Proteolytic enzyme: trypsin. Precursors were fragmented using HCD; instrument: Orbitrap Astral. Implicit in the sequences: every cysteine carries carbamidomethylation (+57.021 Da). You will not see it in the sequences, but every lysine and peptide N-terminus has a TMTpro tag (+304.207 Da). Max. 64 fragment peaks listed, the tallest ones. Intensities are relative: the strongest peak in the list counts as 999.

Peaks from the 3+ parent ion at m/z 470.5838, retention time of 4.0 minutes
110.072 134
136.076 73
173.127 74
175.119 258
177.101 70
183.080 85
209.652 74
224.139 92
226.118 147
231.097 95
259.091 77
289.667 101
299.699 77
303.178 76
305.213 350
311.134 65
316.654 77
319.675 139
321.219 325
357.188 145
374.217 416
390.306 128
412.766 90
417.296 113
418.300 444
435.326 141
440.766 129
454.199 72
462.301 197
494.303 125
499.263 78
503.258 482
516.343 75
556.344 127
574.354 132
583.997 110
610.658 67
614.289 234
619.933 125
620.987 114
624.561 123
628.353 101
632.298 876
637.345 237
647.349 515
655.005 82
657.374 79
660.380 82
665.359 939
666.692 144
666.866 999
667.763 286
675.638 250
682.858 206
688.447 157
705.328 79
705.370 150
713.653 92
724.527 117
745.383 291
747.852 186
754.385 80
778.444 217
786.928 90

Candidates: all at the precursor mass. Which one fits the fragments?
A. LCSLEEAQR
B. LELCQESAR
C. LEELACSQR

Choose A, LCSLEEAQR. Matched b and y ions stand at 10 for A, 2 for B and 3 for C.

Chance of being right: 0.99
Marked peaks: 175.119 [y1], 231.097 [int(EE-CO)], 259.091 [int(EE)], 303.178 [y2], 305.213 [intact tag], 316.654 [y5(2+)], 357.188 [y3-NH3], 374.217 [y3], 390.306 [a1], 418.300 [b1], 503.258 [y4], 614.289 [y5-H2O], 632.298 [y5], 647.349 [b3-H2O], 665.359 [b3], 705.370 [precursor(2+)], 745.383 [y6], 778.444 [b4]